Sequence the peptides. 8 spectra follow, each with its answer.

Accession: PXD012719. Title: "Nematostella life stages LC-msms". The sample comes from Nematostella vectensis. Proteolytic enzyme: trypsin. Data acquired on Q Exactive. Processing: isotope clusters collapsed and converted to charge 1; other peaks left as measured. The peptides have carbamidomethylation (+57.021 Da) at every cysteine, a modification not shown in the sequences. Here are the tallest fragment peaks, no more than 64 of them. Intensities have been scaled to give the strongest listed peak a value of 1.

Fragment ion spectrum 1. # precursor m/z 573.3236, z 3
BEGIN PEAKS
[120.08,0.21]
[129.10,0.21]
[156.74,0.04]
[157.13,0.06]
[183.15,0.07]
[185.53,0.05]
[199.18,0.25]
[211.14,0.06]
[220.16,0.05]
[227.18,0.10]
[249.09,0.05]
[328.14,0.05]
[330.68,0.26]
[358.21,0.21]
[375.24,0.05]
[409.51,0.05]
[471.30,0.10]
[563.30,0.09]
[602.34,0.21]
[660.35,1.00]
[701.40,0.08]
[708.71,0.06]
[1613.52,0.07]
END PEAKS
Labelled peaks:
| m/z | ion |
|---|---|
| 375.24 | y3 +ISR |
| 563.30 | y5 +GM |
| 660.35 | y6 +P |
| 330.68 | y6^2 |
| 227.18 | b2 +IL |
| 358.21 | y3-NH3 |
| 199.18 | a2 |
| 183.15 | int LP-CO |
| 211.14 | int LP |
| 471.30 | int LPLF |
| 602.34 | int PLFIM |
| 120.08 | Imm-F |
Match: ILPLFIMVMPGMISR 90%
Elemental formula: C80H136N18O17S3
Residues the ladder does not order: P3-M9, G11-M12, I13-R15

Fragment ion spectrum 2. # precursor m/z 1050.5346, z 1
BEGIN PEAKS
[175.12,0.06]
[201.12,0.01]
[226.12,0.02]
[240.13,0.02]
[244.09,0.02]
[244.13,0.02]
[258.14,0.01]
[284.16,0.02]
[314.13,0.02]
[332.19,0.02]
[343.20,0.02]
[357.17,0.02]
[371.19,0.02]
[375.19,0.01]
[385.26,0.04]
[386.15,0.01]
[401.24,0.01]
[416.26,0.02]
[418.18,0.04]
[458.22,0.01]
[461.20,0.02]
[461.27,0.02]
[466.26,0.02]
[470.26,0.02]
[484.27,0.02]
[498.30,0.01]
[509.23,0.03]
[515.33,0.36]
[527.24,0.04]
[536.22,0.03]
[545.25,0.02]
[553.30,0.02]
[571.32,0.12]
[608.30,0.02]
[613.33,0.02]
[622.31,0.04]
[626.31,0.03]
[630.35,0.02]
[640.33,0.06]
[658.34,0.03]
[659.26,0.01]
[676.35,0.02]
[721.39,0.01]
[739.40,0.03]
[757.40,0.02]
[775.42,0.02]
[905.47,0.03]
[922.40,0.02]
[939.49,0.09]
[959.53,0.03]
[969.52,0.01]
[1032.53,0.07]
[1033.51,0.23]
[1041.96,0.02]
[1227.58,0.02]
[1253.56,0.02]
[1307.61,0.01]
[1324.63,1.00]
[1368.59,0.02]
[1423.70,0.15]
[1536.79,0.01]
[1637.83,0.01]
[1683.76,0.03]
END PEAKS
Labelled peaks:
| m/z | ion |
|---|---|
| 175.12 | y1 +R |
| 416.26 | y4 +GLA |
| 515.33 | y5 +V |
| 630.35 | y6 +D |
| 536.22 | b4 |
| 613.33 | y6-NH3 |
| 1032.53 | precursor-H2O |
| 1033.51 | precursor-NH3 |
Match: CFLDVGLAR 90%
Elemental formula: C46H75N13O13S
Residues the ladder does not order: C1-L3, G6-A8

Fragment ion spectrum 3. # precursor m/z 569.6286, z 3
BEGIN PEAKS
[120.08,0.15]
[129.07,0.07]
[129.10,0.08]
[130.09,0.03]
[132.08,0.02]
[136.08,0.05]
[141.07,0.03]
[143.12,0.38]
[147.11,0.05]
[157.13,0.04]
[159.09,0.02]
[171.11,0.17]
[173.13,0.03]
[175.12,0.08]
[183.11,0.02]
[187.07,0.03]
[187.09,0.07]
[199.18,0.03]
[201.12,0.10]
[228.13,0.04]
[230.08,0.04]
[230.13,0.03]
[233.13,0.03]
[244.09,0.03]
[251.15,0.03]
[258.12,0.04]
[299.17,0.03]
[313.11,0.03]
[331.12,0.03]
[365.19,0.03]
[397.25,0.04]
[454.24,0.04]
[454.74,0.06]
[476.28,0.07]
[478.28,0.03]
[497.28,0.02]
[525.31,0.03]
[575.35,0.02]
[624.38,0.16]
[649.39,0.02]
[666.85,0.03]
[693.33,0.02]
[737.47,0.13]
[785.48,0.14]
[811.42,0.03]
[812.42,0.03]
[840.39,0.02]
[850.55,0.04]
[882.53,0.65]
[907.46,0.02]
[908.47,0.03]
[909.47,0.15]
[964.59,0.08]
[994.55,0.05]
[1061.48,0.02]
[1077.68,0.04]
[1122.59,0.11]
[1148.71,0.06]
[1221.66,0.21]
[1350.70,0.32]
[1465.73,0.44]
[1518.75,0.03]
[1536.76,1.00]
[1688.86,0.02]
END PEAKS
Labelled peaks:
| m/z | ion |
|---|---|
| 175.12 | y1 +R |
| 476.28 | y4 +TSL |
| 497.28 | y8^2 |
| 1122.59 | y9 +E |
| 1221.66 | y10 +V |
| 1350.70 | y11 +E |
| 1465.73 | y12 +D |
| 1536.76 | y13 +A |
| 171.11 | b2 +GL |
| 230.13 | y4-NH3^2 |
| 666.85 | y11-H2O^2 |
| 1518.75 | y13-H2O |
| 143.12 | a2 |
| 173.13 | int SL-CO |
| 183.11 | int SL-H2O |
| 187.07 | int AD |
| 201.12 | int SL |
| 120.08 | Imm-F |
Match: GLADEVEFVRDTSLR 99%
Elemental formula: C73H119N21O26
Residues the ladder does not order: G1-L2, F8-D11, T12-L14

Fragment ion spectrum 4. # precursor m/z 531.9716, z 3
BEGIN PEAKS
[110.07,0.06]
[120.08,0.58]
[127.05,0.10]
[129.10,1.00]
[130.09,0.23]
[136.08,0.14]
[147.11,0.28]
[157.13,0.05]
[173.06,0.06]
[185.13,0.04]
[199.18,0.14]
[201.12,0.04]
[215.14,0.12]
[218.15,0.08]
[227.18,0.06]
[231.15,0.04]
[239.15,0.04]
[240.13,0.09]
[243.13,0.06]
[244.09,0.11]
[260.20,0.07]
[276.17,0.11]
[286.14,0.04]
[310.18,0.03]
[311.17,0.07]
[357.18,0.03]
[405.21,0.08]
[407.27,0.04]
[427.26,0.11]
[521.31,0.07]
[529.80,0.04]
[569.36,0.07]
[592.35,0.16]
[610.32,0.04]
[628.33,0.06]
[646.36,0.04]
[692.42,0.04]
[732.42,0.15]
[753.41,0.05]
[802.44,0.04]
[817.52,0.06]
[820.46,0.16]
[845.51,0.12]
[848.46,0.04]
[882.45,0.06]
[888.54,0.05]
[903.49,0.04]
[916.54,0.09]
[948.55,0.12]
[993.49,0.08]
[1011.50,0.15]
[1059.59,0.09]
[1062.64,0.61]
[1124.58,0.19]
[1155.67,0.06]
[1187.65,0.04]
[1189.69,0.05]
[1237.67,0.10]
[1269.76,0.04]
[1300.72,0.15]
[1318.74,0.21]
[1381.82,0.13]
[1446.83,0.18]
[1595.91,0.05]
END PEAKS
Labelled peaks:
| m/z | ion |
|---|---|
| 147.11 | y1 +K |
| 260.20 | y2 +L |
| 407.27 | y3 +F |
| 521.31 | y4 +N |
| 592.35 | y5 +A |
| 820.46 | y7 +EV |
| 948.55 | y8 +K |
| 1189.69 | y10 +IQ |
| 1318.74 | y11 +E |
| 1446.83 | y12 +K |
| 276.17 | b2 +FK |
| 405.21 | b3 +E |
| 646.36 | b5 +IQ |
| 903.49 | b7 +KE |
| 1187.65 | b10 +VAN |
| 129.10 | y1-H2O |
| 130.09 | y1-NH3 |
| 802.44 | y7-H2O |
| 1059.59 | y9-NH3 |
| 529.80 | y9-H2O^2 |
| 1300.72 | y11-H2O |
| 120.08 | Imm-F |
Match: FKEIQKEVANFLK 99%
Elemental formula: C75H120N18O20
Residues the ladder does not order: I4-Q5

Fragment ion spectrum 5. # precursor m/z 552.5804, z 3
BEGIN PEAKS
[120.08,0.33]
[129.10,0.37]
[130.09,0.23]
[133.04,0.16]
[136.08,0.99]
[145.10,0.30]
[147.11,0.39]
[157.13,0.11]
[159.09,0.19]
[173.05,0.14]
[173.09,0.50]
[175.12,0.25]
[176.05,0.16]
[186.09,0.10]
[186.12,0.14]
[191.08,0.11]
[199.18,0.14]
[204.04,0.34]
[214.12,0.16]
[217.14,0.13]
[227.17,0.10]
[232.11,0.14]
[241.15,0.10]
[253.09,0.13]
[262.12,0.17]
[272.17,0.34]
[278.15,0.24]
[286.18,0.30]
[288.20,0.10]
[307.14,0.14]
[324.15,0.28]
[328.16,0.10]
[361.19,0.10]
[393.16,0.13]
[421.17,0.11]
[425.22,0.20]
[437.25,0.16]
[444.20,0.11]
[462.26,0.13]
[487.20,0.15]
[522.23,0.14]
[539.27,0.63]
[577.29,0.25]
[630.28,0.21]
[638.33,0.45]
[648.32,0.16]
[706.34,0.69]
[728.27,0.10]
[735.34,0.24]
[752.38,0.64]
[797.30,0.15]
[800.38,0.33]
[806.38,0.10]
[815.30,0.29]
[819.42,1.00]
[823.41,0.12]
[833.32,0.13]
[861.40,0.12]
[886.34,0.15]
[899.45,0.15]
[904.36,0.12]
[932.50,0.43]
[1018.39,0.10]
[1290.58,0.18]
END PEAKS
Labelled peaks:
| m/z | ion |
|---|---|
| 147.11 | y1 +K |
| 278.15 | y2 +M |
| 425.22 | y3 +F |
| 539.27 | y4 +N |
| 638.33 | y5 +V |
| 752.38 | y6 +N |
| 823.41 | y7 +A |
| 487.20 | b3 +YWH |
| 833.32 | b7 |
| 904.36 | b8 +A |
| 1018.39 | b9 +N |
| 129.10 | y1-H2O |
| 130.09 | y1-NH3 |
| 522.23 | y4-NH3 |
| 735.34 | y6-NH3 |
| 806.38 | y7-NH3 |
| 728.27 | b6-H2O |
| 815.30 | b7-H2O |
| 886.34 | b8-H2O |
| 328.16 | int NVN |
| 361.19 | int VNF |
| 393.16 | int NFM |
| 120.08 | Imm-F |
| 136.08 | Imm-Y |
| 159.09 | Imm-W |
Match: YWHDGSSANVNFMK 99%
Elemental formula: C74H102N20O22S
Residues the ladder does not order: Y1-H3, D4-S7

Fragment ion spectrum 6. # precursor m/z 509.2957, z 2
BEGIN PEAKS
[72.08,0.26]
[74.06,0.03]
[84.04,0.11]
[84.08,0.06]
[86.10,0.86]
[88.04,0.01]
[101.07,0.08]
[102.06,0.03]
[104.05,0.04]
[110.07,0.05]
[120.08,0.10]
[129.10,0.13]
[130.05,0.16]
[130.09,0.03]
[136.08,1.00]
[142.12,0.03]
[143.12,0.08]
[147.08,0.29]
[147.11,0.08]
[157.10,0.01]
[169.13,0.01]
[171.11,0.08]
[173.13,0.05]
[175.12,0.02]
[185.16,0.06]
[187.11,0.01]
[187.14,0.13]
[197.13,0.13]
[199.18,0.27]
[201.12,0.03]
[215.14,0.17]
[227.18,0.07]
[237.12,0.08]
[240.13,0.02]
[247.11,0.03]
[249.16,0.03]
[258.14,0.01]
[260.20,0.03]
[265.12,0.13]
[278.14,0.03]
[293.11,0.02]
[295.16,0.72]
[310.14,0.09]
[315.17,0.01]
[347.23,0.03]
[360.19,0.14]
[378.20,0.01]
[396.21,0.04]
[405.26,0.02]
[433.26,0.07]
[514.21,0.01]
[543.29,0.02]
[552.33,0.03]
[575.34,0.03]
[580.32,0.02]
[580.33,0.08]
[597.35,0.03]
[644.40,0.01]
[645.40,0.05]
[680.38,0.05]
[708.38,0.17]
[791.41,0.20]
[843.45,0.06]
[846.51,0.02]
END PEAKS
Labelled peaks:
| m/z | ion |
|---|---|
| 147.11 | y1 +K |
| 260.20 | y2 +I |
| 347.23 | y3 +S |
| 575.34 | y5 +ID |
| 791.41 | y7 +SE |
| 396.21 | y7^2 |
| 227.18 | b2 +LL |
| 129.10 | y1-H2O |
| 130.09 | y1-NH3 |
| 199.18 | a2 |
| 84.04 | Imm-E-H2O |
| 84.08 | Imm-K-NH3 |
| 86.10 | Imm-L/I |
| 88.04 | Imm-D |
| 102.06 | Imm-E |
Match: LLSEIDSIK 98%
Elemental formula: C45H80N10O16
Residues the ladder does not order: S3-E4, I5-D6

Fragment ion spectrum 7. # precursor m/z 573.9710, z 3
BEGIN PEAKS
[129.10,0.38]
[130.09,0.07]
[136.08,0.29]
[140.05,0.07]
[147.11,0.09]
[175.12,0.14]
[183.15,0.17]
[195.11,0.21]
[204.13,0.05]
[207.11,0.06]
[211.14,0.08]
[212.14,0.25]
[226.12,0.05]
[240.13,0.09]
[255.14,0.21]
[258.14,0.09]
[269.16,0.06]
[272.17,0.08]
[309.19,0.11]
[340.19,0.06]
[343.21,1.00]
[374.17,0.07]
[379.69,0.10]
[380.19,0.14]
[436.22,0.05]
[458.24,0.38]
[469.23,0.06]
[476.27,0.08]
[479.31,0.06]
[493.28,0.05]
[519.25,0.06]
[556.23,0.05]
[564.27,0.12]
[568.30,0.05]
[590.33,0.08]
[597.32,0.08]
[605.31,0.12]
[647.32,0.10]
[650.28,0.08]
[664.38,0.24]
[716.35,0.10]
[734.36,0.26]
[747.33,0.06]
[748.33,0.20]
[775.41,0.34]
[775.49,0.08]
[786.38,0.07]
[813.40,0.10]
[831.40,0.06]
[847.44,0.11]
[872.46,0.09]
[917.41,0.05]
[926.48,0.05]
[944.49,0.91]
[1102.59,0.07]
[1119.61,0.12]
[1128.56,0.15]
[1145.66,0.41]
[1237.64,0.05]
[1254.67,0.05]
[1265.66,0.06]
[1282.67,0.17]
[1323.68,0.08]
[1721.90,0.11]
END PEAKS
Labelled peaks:
| m/z | ion |
|---|---|
| 147.11 | y1 +K |
| 786.38 | y6 |
| 917.41 | y7 +M |
| 479.31 | b4 |
| 1119.61 | b10 |
| 1282.67 | b11 +Y |
| 129.10 | y1-H2O |
| 130.09 | y1-NH3 |
| 258.14 | y2-NH3 |
| 564.27 | y9-NH3^2 |
| 1102.59 | b10-NH3 |
| 1265.66 | b11-NH3 |
| 1254.67 | a11 |
| 568.30 | precursor-NH3^3 |
| 136.08 | Imm-Y |
Match: RPPKPQVMANYYQK 90%
Elemental formula: C78H122N22O20S
Residues the ladder does not order: R1-K4, P5-V7, A9-N10, Y12-Q13

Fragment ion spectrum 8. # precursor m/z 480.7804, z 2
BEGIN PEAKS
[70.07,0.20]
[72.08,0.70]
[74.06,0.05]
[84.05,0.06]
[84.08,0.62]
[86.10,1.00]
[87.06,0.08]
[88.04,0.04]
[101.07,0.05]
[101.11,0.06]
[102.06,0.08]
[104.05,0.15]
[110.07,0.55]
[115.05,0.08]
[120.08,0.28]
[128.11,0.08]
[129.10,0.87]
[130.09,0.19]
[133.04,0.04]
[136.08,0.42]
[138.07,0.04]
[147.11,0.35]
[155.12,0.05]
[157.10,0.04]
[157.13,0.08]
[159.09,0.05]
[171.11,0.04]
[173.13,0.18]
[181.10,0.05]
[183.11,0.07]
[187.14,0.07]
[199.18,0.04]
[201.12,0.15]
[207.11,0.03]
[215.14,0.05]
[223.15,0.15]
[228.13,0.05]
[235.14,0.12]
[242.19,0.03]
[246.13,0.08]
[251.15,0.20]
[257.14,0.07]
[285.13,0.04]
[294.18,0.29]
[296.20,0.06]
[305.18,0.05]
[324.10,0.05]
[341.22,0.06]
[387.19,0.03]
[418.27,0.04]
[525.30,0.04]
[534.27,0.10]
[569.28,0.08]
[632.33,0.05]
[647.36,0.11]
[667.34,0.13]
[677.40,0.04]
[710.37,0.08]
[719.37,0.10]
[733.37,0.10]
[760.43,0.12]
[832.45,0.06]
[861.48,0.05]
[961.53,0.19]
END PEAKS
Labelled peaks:
| m/z | ion |
|---|---|
| 147.11 | y1 +K |
| 305.18 | y3 +SA |
| 418.27 | y4 +L |
| 719.37 | y6 +WD |
| 832.45 | y7 +L |
| 242.19 | b2 +KL |
| 129.10 | y1-H2O |
| 130.09 | y1-NH3 |
| 201.12 | y2-NH3 |
| 101.11 | a1 |
| 387.19 | int DLSA |
| 84.08 | Imm-K-NH3 |
| 86.10 | Imm-L/I |
| 88.04 | Imm-D |
| 159.09 | Imm-W |
Match: KLWDLSAK 99%
Elemental formula: C45H73N11O12
Residues the ladder does not order: W3-D4, S6-A7